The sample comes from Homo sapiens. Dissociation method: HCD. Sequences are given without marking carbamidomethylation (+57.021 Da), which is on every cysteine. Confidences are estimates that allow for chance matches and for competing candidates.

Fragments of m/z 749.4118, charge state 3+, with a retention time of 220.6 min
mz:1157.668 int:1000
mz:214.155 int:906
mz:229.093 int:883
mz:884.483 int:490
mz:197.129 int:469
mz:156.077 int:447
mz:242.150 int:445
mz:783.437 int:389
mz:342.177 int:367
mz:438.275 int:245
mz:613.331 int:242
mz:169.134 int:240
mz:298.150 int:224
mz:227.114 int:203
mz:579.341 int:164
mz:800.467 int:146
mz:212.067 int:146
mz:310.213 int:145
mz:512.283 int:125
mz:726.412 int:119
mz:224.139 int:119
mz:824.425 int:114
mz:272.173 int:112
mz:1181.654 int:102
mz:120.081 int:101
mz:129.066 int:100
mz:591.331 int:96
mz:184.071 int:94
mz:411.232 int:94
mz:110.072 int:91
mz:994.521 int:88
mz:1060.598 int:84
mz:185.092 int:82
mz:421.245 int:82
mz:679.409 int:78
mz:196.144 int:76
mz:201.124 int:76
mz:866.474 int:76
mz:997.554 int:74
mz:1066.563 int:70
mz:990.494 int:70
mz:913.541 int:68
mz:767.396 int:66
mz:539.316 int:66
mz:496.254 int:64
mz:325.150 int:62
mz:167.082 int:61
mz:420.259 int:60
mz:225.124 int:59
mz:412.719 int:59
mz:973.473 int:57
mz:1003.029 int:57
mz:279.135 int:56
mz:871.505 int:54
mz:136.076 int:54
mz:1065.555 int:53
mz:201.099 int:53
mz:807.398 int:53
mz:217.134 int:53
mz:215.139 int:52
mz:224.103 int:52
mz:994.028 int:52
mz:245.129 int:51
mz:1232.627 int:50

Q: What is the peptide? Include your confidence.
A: QIPVLQTNNGPSLTGLTTIAAH [secure]

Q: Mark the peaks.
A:
  110.072 imm(H)
  156.077 y1
  167.082 internal PS-H2O
  169.134 internal PV-CO
  185.092 internal PS
  197.129 internal PV
  201.099 internal NN-CO
  201.124 internal SL
  214.155 a2
  215.139 internal LT
  224.139 b2-H2O
  225.124 b2-NH3
  227.114 y2
  229.093 internal NN
  242.150 b2
  298.150 y3
  310.213 internal IPV
  411.232 y4
  420.259 b4-H2O
  421.245 b4-NH3
  438.275 b4
  512.283 y5
  539.316 internal PVLQT
  591.331 y12++
  613.331 y6
  679.409 b6
  726.412 y7
  783.437 y8
  866.474 y9-H2O
  884.483 y9
  994.028 y20-H2O++
  994.521 y20-NH3++
  1003.029 y20++
  1065.555 b10
  1066.563 b10 M+1
  1181.654 y12
  1232.627 b12-NH3

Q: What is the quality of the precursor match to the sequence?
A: Calc. m/z 749.4095, error +3.1 ppm.

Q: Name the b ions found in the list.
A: b2, b4, b6 and b10.

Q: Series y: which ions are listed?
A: y1, y2, y3, y4, y5, y6, y7, y8, y9, y12 and y20.

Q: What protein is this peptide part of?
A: Eukaryotic translation elongation factor 1 epsilon-1 (EEF1E1, O43324), residues 29 to 50.